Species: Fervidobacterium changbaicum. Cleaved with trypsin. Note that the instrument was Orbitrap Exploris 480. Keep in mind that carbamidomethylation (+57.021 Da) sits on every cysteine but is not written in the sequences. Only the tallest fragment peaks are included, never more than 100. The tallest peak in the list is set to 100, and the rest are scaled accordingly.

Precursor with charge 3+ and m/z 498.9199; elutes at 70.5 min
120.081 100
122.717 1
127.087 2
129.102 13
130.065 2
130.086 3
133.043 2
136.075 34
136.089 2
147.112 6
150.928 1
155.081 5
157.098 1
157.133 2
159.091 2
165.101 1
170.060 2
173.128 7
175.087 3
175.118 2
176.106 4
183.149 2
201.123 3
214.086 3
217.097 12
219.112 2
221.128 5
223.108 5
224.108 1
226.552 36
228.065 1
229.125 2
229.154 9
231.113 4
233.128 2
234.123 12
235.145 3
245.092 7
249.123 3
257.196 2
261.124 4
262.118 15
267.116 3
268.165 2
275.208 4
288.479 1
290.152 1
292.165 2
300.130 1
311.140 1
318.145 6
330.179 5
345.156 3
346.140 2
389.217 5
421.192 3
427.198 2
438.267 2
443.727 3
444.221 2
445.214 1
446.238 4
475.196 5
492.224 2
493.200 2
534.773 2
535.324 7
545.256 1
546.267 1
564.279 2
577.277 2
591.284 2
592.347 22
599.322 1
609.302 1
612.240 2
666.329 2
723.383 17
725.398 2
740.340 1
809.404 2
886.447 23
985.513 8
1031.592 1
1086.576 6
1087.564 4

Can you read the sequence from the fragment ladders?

With m/z 498.9199 and charge 3+, the precursor has a neutral mass of 1493.738 Da.

Reading from the C-terminal end, the y series starts at water plus a proton (19.018):
y1 147.112: +128.094 = K
y2 275.208: +128.096 = K
y3 438.267: +163.059 = Y
y4 535.324: +97.057 = P
y5 592.347: +57.023 = G
y6 723.383: +131.036 = M
y7 886.447: +163.064 = Y
y8 985.513: +99.066 = V
y9 1086.576: +101.063 = T
Difference between MH+ and the last y ion: 408.17 = a gap, left open

b series read N-terminus first; origin at a proton (1.007):
b2 262.118: +261.111 = a gap that may be F + N (this step gives no order)
b? 609.302: +347.184 = a gap, left open

Between the cleavages of b 262.118 and y 1086.576, by the precursor mass: 147.06 = F

Sequence with mass gaps: {261.111}FTVYMGPYKK.

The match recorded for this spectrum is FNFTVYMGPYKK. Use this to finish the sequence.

FN accounts for the 261.111 gap (calc. 261.111).
Whole peptide: calculated 1493.738 Da, measured 1493.738.

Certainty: very high
Fragment annotation: imm. F at 120.081, imm. Y at 136.075, y7 at 886.447, y5 at 592.347, y6 at 723.383, b2 at 262.118, y1-H2O at 129.102, a2 at 234.123, y8 at 985.513, int. TV-CO at 173.128, y4 at 535.324, b2-NH3 at 245.092, y9 at 1086.576, int. GPY at 318.145, y1 at 147.112, int. GP at 155.081, int. FT-CO at 221.128, int. PYK at 389.217, int. FT-H2O at 231.113, int. GPYK at 446.238, y2 at 275.208, int. PY at 261.124, int. TV at 201.123, int. FT at 249.123, y7++ at 443.727, y1-NH3 at 130.086, b4-H2O at 492.224, y4++ at 268.165, int. PY-CO at 233.128, y3 at 438.267, int. GP-CO at 127.087, y2-H2O at 257.196, b5-H2O at 591.284, b4-NH3 at 493.200, y9-H2O++ at 534.773, int. YK at 292.165, b5 at 609.302